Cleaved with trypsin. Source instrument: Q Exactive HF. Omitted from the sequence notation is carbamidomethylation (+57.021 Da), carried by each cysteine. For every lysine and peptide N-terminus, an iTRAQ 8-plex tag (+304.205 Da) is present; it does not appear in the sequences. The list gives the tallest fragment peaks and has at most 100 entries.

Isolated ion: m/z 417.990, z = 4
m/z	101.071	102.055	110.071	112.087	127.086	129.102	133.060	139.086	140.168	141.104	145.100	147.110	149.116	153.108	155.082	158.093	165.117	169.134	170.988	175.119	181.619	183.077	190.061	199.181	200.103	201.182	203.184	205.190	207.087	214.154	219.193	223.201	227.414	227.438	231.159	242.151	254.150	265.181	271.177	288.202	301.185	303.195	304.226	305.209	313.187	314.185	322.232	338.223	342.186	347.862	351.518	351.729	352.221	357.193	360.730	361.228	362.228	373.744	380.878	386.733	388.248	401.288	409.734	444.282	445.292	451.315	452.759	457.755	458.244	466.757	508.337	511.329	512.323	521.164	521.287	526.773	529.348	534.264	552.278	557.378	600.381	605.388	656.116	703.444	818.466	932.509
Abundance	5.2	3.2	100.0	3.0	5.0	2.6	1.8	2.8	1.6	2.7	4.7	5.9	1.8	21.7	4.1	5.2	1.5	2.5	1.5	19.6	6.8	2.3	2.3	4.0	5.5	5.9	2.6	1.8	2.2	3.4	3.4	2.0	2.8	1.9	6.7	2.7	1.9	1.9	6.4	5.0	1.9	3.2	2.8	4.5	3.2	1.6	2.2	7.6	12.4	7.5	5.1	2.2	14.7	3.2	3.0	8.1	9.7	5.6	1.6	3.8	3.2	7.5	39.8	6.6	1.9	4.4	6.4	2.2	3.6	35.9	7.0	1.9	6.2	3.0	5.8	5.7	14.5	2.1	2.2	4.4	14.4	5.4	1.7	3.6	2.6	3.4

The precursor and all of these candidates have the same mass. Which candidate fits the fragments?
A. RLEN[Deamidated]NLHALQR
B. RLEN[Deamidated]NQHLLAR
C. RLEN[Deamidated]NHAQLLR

Best fit: C
b and y ions matched in the spectrum: 8 for A, 8 for B and 15 for C.

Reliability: probable, 95%
Peak annotations: {"175.119": "y1", "288.202": "y2", "401.288": "y3", "529.348": "y4", "265.181": "y4^2", "600.381": "y5", "231.159": "b1^2", "703.444": "b3", "352.221": "b3^2", "818.466": "b4", "409.734": "b4^2", "932.509": "b5", "466.757": "b5^2", "357.193": "b6^3", "380.878": "b7^3", "158.093": "y1-NH3", "271.177": "y2-NH3", "512.323": "y4-NH3", "557.378": "b2-NH3", "457.755": "b5-H2O^2", "458.244": "b5-NH3^2", "526.773": "b6-NH3^2", "200.103": "int. AQ", "214.154": "int. QL-CO", "242.151": "int. QL", "313.187": "int. AQL", "101.071": "imm. Q", "102.055": "imm. E", "110.071": "imm. H", "112.087": "imm. R-NH3"}